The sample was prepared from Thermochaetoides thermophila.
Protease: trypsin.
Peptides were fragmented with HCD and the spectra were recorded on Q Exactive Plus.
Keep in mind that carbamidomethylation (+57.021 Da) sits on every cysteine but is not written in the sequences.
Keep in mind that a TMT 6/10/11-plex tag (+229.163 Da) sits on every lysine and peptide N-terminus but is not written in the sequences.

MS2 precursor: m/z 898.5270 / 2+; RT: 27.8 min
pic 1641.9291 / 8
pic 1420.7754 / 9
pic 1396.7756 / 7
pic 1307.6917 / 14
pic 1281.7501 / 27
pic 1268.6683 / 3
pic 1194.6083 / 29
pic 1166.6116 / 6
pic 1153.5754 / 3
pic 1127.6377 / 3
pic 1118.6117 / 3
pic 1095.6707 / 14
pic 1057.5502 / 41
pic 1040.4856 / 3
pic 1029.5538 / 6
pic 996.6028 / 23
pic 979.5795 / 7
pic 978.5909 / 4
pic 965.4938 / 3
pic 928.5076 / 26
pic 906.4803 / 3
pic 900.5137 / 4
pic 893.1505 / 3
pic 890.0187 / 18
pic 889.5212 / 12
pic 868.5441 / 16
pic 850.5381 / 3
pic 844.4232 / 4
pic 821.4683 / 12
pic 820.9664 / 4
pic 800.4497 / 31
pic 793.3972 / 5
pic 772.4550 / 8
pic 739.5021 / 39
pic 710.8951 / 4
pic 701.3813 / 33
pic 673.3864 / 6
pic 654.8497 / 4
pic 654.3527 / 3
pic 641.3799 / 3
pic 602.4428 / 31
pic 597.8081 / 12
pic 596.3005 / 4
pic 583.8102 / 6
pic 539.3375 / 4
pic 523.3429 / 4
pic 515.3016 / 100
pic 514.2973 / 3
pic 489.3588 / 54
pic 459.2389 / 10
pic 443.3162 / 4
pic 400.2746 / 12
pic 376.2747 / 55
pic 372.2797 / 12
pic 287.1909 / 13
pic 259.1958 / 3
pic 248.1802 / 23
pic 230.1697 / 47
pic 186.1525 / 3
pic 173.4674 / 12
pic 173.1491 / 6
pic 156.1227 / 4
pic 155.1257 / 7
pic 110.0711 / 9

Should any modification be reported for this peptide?
No modifications to list.

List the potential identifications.
1. GIDWVQEHILK - 99%

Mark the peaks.
ion	m/z
imm. H	110.0711
whole tag	230.1697
a1	259.1958
b1	287.1909
a2	372.2797
y1	376.2747
b2	400.2746
y2	489.3588
b3	515.3016
y7-H2O++	539.3375
b8++	597.8081
y3	602.4428
y8++	641.3799
b9++	654.3527
b9++ 13C	654.8497
a4	673.3864
b4	701.3813
b10++	710.8951
y4	739.5021
a5	772.4550
b5	800.4497
y5-H2O	850.5381
y5	868.5441
p-H2O++	889.5212
p-NH3++	890.0187
a6	900.5137
b6	928.5076
y6-H2O	978.5909
y6-NH3	979.5795
y6	996.6028
a7	1029.5538
b7	1057.5502
y7	1095.6707
a8	1166.6116
b8	1194.6083
y8	1281.7501
b9	1307.6917
y9	1396.7756
b10	1420.7754

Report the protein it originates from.
Uncharacterized protein (CTHT_0035080, G0S6P1, Chaetomium thermophilum), residues 63 to 73.

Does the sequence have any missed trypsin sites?
No site was missed.

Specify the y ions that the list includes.
y1, y2, y3, y4, y5, y6, y7, y8 and y9.

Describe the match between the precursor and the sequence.
Taking 898.5272 as the calculated m/z, the error equals -0.2 ppm.